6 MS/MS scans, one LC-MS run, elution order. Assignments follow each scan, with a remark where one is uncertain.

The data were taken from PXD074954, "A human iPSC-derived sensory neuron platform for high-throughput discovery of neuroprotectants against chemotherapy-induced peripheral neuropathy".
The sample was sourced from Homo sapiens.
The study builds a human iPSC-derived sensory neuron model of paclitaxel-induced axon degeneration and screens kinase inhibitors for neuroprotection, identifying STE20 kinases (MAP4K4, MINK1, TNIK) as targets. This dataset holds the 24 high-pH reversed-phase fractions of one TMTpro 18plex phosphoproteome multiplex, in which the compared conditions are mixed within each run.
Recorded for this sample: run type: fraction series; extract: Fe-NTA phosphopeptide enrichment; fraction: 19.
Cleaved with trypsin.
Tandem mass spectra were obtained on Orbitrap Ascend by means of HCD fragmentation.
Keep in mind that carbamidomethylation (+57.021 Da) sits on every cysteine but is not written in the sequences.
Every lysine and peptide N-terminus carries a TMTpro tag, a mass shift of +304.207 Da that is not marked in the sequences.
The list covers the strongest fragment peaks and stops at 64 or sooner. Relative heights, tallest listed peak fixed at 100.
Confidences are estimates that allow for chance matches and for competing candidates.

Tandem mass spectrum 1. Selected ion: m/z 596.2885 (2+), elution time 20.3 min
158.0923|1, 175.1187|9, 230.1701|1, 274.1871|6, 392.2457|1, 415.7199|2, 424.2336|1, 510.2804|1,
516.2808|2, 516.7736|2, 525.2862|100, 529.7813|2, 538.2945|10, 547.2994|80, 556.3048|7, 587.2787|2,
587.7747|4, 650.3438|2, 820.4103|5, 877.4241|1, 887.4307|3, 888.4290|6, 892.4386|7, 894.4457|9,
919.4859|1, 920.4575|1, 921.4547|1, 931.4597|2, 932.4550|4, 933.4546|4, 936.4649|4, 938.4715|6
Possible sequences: {"SSGNTS(+79.97)VR": "80%", "SSGNT(+79.97)SVR": "15%"}
Protein match: Cilia- and flagella-associated protein 418 (CFAP418, Q96NL8)
Peak annotations, assuming the first: 158.0923 [y1-NH3+], 175.1187 [y1+], 274.1871 [y2+], 392.2457 [b1+], 547.2994 [p-H3PO4++], 587.2787 [p-H2O++], 587.7747 [p-NH3++], 650.3438 [b4+], 820.4103 [b6-H3PO4+], 919.4859 [b7-H3PO4+]

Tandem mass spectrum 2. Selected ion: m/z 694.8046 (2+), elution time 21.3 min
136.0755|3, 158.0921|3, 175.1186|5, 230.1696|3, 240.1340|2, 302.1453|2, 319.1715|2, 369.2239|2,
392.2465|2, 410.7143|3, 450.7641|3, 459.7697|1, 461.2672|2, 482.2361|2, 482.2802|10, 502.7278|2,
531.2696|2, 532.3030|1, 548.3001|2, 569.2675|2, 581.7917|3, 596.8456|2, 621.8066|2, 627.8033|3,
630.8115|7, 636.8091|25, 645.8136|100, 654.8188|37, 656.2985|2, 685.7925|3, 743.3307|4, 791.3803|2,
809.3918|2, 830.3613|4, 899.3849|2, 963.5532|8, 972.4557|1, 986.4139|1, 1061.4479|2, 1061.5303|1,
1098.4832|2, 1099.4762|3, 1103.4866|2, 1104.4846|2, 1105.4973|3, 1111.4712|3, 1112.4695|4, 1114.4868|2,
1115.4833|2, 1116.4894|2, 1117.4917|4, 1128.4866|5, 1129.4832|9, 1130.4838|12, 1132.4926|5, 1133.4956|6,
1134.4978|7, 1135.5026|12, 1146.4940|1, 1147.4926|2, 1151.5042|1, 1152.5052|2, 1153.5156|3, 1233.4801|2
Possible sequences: {"SS(+79.97)SSSSYGSR": "90%"}
Mods: phosphorylation on S2
Formula: C46[13C]7H87N14[15N]2O25P
Precursor error: +0.4 ppm
Share of listed intensity explained: 40%
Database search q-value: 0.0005
Protein match: Serine/Arginine-related protein 53 (RSRC1, Q96IZ7)
Peak annotations: 136.0755 [immonium Y], 158.0921 [y1-NH3+], 175.1186 [y1+], 302.1453 [y3-NH3+], 319.1715 [y3+], 392.2465 [b1+], 461.2672 [b2-H3PO4+], 482.2361 [y4+], 548.3001 [b3-H3PO4+], 569.2675 [y5+], 645.8136 [p-H3PO4++], 656.2985 [y6+], 685.7925 [p-H2O++], 743.3307 [y7+], 809.3918 [b6-H3PO4+], 830.3613 [y8+], 899.3849 [y9-H3PO4+], 972.4557 [b7-H3PO4+]

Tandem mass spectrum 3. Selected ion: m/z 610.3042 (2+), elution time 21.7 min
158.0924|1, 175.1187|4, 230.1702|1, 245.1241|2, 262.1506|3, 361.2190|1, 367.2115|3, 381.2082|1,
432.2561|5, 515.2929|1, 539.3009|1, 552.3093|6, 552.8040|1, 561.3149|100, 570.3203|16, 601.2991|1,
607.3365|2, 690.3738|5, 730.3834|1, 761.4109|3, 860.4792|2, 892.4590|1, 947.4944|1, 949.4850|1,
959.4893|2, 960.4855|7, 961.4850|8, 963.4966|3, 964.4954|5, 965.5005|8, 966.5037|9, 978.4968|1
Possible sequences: {"STNT(+79.97)AVSR": "98%"}
Mods: phosphorylation on T4
Formula: C40[13C]7H84N13[15N]2O20P
Precursor error: +0.7 ppm
Share of listed intensity explained: 64%
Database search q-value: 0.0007
Protein match: Arginine and glutamate-rich protein 1 (ARGLU1, Q9NWB6)
Peak annotations: 158.0924 [y1-NH3+], 175.1187 [y1+], 245.1241 [y2-NH3+], 262.1506 [y2+], 361.2190 [y3+], 432.2561 [y4+], 515.2929 [y5-H3PO4+], 561.3149 [p-H3PO4++], 601.2991 [p-H2O++], 607.3365 [b3+], 690.3738 [b4-H3PO4+], 730.3834 [y7-H3PO4+], 761.4109 [b5-H3PO4+], 860.4792 [b6-H3PO4+]

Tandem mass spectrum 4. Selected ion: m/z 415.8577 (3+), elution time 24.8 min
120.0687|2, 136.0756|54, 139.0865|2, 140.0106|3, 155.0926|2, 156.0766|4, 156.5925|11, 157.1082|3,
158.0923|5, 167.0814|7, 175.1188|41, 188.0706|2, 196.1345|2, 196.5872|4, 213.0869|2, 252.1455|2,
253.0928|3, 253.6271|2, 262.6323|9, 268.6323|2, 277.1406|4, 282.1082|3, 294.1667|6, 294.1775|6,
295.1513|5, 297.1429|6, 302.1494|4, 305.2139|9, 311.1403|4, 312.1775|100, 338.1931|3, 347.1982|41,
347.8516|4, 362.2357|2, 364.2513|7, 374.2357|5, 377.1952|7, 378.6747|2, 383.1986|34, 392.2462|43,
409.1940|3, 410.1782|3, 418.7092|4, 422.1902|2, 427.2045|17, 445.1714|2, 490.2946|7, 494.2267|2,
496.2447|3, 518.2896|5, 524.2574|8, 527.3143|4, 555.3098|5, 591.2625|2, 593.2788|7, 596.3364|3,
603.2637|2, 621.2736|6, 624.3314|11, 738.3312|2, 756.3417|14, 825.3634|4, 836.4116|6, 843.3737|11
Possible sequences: {"SYS(+79.97)PDHR": "99%"}
Mods: phosphorylation on S3
Formula: C44[13C]7H78N13[15N]2O19P
Precursor error: +0.1 ppm
Share of listed intensity explained: 71%
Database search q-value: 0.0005
Protein match: Elongin-A (ELOA, Q14241)
Peak annotations: 136.0756 [immonium Y], 156.5925 [y2++], 157.1082 [y1-H2O+], 158.0923 [y1-NH3+], 175.1188 [y1+], 213.0869 [int(PD)], 253.0928 [int(DH)], 253.6271 [y4-H2O++], 262.6323 [y4++], 294.1667 [y2-H2O+], 295.1513 [y2-NH3+], 297.1429 [y5-H3PO4++], 305.2139 [whole tag], 312.1775 [y2+], 364.2513 [a1+], 378.6747 [y6-H3PO4++], 383.1986 [p-H3PO4+++], 392.2462 [b1+], 409.1940 [y3-H2O+], 410.1782 [p-NH3+++], 427.2045 [y3+], 524.2574 [y4+], 527.3143 [a2+], 555.3098 [b2+], 593.2788 [y5-H3PO4+], 624.3314 [b3-H3PO4+], 756.3417 [y6-H3PO4+], 836.4116 [b5-H3PO4+]

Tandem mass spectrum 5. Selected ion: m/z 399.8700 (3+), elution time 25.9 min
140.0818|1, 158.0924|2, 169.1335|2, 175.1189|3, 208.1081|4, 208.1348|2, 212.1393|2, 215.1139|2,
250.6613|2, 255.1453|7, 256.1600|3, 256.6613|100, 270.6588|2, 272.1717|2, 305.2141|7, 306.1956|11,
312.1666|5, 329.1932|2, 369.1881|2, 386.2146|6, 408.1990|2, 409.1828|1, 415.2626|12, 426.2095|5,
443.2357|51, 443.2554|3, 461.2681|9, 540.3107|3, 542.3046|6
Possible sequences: {"SS(+79.97)PVGGGPR": "70%", "S(+79.97)SPVGGGPR": "25%"}
Protein match: Cdc42 effector protein 1 (CDC42EP1, Q00587)
Peak annotations, assuming the first: 158.0924 [y1-NH3+], 175.1189 [y1+], 255.1453 [y2-NH3+], 272.1717 [y2+], 305.2141 [whole tag], 312.1666 [y3-NH3+], 329.1932 [y3+], 369.1881 [y4-NH3+], 386.2146 [y4+], 426.2095 [y5-NH3+], 443.2357 [y5+], 461.2681 [b2-H3PO4+], 542.3046 [y6+]

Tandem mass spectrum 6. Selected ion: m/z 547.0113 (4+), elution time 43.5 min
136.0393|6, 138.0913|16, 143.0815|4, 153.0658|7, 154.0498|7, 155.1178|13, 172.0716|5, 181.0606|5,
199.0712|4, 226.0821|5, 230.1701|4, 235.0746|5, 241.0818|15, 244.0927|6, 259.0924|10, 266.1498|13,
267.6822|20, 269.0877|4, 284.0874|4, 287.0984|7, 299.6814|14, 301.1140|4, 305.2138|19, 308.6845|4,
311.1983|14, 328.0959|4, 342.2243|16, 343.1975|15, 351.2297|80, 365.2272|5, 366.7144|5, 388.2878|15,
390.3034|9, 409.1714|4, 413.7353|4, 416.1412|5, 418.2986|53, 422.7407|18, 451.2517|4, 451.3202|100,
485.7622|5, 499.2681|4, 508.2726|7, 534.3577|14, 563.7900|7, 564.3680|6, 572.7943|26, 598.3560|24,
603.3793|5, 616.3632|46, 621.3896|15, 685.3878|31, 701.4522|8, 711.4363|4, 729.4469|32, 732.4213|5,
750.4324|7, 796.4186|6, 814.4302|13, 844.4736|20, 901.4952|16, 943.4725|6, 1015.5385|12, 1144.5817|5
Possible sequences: {"LES(+79.97)IDGNEEESM(+15.99)K": "99%"}
Mods: phosphorylation on S3 and oxidation on M12
Formula: C75[13C]14H148N17[15N]4O37PS
Precursor error: +0.3 ppm
Share of listed intensity explained: 63%
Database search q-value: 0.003
Protein match: Gem-associated protein 5 (GEMIN5, Q8TEQ6)
Peak annotations: 172.0716 [int(GN)], 226.0821 [int(NE-H2O)], 235.0746 [int(SM(+15.99))], 241.0818 [int(EE-H2O)], 244.0927 [int(NE)], 259.0924 [int(EE)], 267.6822 [y2-CH4SO++], 287.0984 [int(DGN)], 299.6814 [y2++], 301.1140 [int(GNE)], 305.2138 [whole tag], 311.1983 [y3-CH4SO++], 343.1975 [y3++], 390.3034 [a1+], 416.1412 [int(DGNE)], 418.2986 [b1+], 451.3202 [y1+], 534.3577 [y2-CH4SO+], 598.3560 [y2+], 616.3632 [b3-H3PO4+], 621.3896 [y3-CH4SO+], 685.3878 [y3+], 729.4469 [b4-H3PO4+], 750.4324 [y4-CH4SO+], 796.4186 [y4-H2O+], 814.4302 [y4+], 844.4736 [b5-H3PO4+], 901.4952 [b6-H3PO4+], 943.4725 [y5+], 1015.5385 [b7-H3PO4+], 1144.5817 [b8-H3PO4+]